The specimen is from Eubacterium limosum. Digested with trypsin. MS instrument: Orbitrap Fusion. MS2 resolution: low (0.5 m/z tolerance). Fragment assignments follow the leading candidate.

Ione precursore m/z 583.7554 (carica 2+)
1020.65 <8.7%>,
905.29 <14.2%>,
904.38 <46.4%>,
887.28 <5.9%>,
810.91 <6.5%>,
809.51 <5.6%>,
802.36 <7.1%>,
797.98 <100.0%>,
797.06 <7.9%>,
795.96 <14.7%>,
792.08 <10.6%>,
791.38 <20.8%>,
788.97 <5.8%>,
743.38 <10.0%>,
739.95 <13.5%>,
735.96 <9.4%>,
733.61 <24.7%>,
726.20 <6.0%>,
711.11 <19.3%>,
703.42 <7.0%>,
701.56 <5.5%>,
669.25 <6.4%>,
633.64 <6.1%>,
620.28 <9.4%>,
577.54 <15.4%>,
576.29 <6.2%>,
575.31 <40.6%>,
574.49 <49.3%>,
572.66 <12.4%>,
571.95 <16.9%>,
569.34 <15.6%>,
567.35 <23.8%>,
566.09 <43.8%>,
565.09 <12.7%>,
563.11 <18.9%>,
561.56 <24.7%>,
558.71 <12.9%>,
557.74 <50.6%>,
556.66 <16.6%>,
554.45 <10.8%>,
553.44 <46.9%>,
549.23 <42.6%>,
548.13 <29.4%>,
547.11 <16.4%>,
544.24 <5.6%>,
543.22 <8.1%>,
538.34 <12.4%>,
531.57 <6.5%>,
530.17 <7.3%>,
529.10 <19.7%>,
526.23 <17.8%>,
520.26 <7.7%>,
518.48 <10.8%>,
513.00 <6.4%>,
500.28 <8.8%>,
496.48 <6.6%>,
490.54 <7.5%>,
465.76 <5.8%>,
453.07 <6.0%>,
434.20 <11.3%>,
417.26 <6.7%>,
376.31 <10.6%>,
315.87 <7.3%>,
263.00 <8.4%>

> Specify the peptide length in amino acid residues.
A total of 9 residues.

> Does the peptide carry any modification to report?
None.

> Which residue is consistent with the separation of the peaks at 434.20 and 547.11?
It works out to 112.91, which fits leucine or isoleucine (L/I) (residue mass 113.08).

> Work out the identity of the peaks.
y3 +HYD 434.20, y4 +L 547.11, y6 +DE 791.38, y7 +L 904.38, b2 +FD 263.00, b3 +L 376.31, b5 +DE 620.28, precursor-H2O²⁺ 574.49, y7+i 905.29

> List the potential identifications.
FDLDELHYD [confident, 98%]

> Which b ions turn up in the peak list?
b2, b3 and b5.